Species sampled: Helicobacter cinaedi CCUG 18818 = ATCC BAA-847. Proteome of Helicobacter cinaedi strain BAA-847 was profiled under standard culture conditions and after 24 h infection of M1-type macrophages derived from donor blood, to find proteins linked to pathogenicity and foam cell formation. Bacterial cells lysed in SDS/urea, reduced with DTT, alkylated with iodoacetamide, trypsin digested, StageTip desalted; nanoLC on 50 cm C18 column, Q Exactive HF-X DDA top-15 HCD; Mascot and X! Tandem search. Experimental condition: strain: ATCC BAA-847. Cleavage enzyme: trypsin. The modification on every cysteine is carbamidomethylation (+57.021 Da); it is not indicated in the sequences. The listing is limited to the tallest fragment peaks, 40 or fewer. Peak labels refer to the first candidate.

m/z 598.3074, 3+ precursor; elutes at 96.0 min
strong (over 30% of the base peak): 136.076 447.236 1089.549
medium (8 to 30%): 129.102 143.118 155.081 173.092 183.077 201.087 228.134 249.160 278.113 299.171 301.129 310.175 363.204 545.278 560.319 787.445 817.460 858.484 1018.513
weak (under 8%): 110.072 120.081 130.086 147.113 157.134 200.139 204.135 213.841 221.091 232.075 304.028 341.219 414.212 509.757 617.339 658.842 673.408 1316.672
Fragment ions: y1 147.113 | y2 310.175 | y3 447.236 | y4 560.319 | y5 673.408 | y6 787.445 | y7 858.484 | y8 1018.513 | y8++ 509.757 | y9 1089.549 | y9++ 545.278 | y12 1316.672 | y12++ 658.842 | b2 201.087 | y1-H2O 129.102 | y1-NH3 130.086 | b2-H2O 183.077 | a2 173.092 | internal NL-CO 200.139 | internal YG 221.091 | internal NL 228.134 | internal AC 232.075 | internal YGG 278.113 | internal ANL 299.171 | internal HY 301.129 | internal NLL 341.219 | internal LHY 414.212 | immonium H 110.072 | immonium Y 136.076
Call: EALYGGIACANLLHYK
Reliability: secure, 99%
Elemental formula: C81H125N21O23S
Monoisotopic mass: 1791.8978 Da
Precursor error: +1.4 ppm
Backbone bonds with an ion: 11 of 15
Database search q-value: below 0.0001
Organism: Helicobacter cinaedi
Neutral mass: 1791.900 Da